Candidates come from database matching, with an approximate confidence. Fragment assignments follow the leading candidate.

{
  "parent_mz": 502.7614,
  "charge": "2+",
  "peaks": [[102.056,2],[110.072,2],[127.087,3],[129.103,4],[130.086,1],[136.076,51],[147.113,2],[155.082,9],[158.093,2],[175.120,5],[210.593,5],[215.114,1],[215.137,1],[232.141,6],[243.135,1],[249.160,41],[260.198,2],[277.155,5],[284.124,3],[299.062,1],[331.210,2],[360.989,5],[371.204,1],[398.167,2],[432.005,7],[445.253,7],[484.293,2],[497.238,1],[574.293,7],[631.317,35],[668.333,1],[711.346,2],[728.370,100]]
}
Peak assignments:
ion	m/z
y1 +R	175.120
y2 +G	232.141
y3 +V	331.210
y4 +N	445.253
y5 +E	574.293
y6 +G	631.317
y7 +P	728.370
b2 +IY	277.155
y1-17	158.093
y2-17	215.114
y7-17	711.346
a2	249.160
internal-PG-28	127.087
internal-PG	155.082
internal-PGE	284.124
internal-PGEN	398.167
internal-PGENV	497.238
Imm-E	102.056
Imm-Y	136.076
First choice: IYPGENVGR (secure)
Precursor mass error: -0.4 ppm
Matched intensity: 89%
Bonds covered: 7 of 8
Species: Bacillus subtilis
Measured neutral mass: 1003.508 Da

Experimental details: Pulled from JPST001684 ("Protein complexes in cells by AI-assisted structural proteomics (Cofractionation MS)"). Derived from Bacillus subtilis subsp. subtilis str. 168. Digested with trypsin. The mass spectrometer was Q Exactive.